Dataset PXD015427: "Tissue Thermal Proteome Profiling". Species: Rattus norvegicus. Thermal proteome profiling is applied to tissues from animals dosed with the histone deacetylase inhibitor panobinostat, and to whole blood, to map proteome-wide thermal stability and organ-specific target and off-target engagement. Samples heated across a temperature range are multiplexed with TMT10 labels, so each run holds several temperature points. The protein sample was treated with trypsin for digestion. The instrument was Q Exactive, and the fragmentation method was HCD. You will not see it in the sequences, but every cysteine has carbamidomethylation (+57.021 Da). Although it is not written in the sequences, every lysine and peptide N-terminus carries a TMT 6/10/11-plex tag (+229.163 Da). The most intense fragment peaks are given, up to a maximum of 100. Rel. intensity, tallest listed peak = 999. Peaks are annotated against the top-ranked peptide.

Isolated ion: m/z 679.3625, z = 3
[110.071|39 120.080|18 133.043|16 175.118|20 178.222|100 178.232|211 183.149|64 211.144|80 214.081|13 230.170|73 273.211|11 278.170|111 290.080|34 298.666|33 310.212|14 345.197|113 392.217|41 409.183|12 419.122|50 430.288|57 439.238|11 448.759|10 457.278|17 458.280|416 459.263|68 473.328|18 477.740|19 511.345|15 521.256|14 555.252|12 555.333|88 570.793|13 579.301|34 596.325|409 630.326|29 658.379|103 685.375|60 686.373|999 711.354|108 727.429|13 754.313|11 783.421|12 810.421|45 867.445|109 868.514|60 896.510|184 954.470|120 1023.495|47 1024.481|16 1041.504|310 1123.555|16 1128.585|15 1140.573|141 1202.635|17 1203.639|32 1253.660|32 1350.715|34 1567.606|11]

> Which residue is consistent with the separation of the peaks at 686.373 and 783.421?
That is a gap of 97.048, so it matches proline (P) (residue mass 97.053).

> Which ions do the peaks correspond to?
175.118: y1 +R
459.263: y4 +GNL
596.325: y5 +H
298.666: y5^2
711.354: y6 +D
810.421: y7 +V
867.445: y8 +G
954.470: y9 +S
477.740: y9^2
1041.504: y10 +S
521.256: y10^2
1140.573: y11 +V
570.793: y11^2
1253.660: y12 +L
1350.715: y13 +P
345.197: b1 +D
458.280: b2 +I
555.333: b3 +P
686.373: b4 +M
783.421: b5 +P
896.510: b6 +L
579.301: y5-NH3
1023.495: y10-H2O
1024.481: y10-NH3
1123.555: y11-NH3
430.288: a2
658.379: a4
868.514: a6
183.149: int IP-CO
211.144: int IP
310.212: int PLV
409.183: int GVDH
439.238: int IPMP
110.071: H immonium
230.170: intact tag

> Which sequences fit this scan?
DIPMPLVSSGVDHGNLR - 99%